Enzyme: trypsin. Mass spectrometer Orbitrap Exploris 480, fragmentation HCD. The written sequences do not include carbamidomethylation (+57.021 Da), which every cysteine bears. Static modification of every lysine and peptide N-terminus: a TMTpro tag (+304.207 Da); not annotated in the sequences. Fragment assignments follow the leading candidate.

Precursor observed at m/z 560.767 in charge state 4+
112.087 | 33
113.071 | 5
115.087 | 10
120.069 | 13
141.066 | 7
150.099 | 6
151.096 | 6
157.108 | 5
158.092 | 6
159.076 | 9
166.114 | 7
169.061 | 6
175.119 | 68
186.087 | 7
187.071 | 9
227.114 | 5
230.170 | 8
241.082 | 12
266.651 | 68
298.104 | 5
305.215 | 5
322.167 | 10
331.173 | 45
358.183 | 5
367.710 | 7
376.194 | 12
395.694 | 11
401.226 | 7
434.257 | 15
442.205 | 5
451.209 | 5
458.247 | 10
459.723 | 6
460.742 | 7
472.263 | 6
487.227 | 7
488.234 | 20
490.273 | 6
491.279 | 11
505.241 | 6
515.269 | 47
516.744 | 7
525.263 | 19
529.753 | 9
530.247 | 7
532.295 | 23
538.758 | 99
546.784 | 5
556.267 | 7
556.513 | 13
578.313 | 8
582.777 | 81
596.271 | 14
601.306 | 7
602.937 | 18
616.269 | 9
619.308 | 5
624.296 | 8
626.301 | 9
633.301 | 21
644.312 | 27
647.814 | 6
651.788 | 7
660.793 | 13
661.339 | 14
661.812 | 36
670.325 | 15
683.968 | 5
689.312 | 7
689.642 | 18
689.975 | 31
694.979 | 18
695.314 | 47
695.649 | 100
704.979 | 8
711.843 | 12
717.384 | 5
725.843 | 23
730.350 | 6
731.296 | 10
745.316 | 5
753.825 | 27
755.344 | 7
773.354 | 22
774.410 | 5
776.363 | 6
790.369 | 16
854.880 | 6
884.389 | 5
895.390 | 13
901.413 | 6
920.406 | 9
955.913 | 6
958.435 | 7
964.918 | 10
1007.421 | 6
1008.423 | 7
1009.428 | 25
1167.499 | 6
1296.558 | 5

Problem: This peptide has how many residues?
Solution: Number of residues: 18.

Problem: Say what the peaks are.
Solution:
112.087 immonium R-NH3
141.066 internal-TG-H2O
157.108 y1-H2O
158.092 y1-NH3
159.076 internal-TG
166.114 y2^2
169.061 internal-GE-H2O
175.119 y1
186.087 internal-GQ
187.071 internal-GE
266.651 y5^2
305.215 intact tag
322.167 y6-H2O^2
331.173 y6^2
358.183 internal-GSRG
367.710 b4^2
395.694 y7^2
401.226 y3-NH3
434.257 b1
451.209 y8-NH3^2
458.247 y4-NH3
459.723 y8^2
460.742 b6^2
488.234 y9^2
491.279 b2
515.269 y5-NH3
525.263 b7^2
529.753 y10-H2O^2
530.247 y10-NH3^2
532.295 y5
538.758 y10^2
556.267 prec-H2O^4
556.513 prec-NH3^4
578.313 b3
582.777 b8^2
596.271 y11^2
602.937 y17^3
624.296 b9-H2O^2
633.301 b9^2
644.312 y6-NH3
651.788 y12-H2O^2
660.793 y12^2
661.339 y6
661.812 b10^2
689.312 b17^3
689.642 b17^3 M+1
689.975 b17^3 M+2
717.384 b4-NH3
725.843 b11^2
745.316 y14-NH3^2
753.825 y14^2
773.354 y7-NH3
774.410 b5-NH3
854.880 b13^2
895.390 y17-NH3^2
901.413 y8-NH3
958.435 y9-NH3

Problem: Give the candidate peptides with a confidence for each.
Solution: EGSRGEEDTGQEEGGSRR 99%

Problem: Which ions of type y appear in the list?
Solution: y1, y2, y5, y6, y7, y8, y9, y10, y11, y12, y14 and y17.